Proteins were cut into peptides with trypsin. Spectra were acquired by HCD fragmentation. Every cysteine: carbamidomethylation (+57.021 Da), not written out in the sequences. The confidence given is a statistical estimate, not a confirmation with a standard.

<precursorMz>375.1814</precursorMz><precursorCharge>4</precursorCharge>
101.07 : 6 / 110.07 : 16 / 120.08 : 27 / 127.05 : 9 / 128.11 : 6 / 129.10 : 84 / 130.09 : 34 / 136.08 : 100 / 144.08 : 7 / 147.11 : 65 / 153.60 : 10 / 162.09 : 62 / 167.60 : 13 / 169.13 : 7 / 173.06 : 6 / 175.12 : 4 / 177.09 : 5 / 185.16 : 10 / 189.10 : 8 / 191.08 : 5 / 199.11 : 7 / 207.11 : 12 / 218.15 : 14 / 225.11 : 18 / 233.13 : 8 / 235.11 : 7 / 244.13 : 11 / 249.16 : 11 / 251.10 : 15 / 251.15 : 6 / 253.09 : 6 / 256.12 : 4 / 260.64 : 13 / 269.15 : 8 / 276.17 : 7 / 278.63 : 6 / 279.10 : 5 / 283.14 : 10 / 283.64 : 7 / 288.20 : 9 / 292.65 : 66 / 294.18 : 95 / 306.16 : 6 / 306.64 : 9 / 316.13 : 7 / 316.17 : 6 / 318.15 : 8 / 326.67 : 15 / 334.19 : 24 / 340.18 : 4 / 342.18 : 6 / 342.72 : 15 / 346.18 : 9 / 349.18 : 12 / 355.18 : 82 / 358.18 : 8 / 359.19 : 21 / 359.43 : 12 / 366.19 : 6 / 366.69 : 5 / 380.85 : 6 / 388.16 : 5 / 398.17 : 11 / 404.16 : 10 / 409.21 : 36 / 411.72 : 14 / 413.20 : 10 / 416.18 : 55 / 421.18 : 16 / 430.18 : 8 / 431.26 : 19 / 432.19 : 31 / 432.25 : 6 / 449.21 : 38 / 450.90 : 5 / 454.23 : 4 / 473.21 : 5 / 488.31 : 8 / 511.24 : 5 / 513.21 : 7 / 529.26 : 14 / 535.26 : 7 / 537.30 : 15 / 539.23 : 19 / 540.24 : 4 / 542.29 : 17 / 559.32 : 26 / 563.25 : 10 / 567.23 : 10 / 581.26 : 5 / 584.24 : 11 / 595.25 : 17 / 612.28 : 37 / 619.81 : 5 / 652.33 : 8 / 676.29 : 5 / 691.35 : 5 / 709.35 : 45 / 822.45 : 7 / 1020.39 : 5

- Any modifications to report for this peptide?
  Yes. Modification(s): oxidation on M1.

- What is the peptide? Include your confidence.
  M(ox)LHDYIGDKDFK
Confidence in the match: high, 99%

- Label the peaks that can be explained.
  imm H = 110.07, imm F = 120.08, y1-18 = 129.10, y1-17 = 130.09, imm Y = 136.08, y1 = 147.11, a2 = 233.13, y4-17^2+ = 260.64, y4^2+ = 269.15, y2-18 = 276.17, y2 = 294.18, y5^2+ = 326.67, b3-64 = 334.19, y6-18^2+ = 346.18, y6^2+ = 355.18, y3 = 409.21, y7^2+ = 411.72, y10^3+ = 413.20, internal GDKD = 416.18, b4-64 = 449.21, b4 = 513.21, y4 = 537.30, b5-64 = 612.28, y5 = 652.33, y6-18 = 691.35, y6 = 709.35

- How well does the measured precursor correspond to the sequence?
  By calculation the m/z is 375.1815, which means an error of -0.3 ppm.

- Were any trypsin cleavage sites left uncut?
  1, after K9.

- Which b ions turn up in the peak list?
  b4.

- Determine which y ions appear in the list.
  y1, y2, y3, y4, y5, y6, y7 and y10.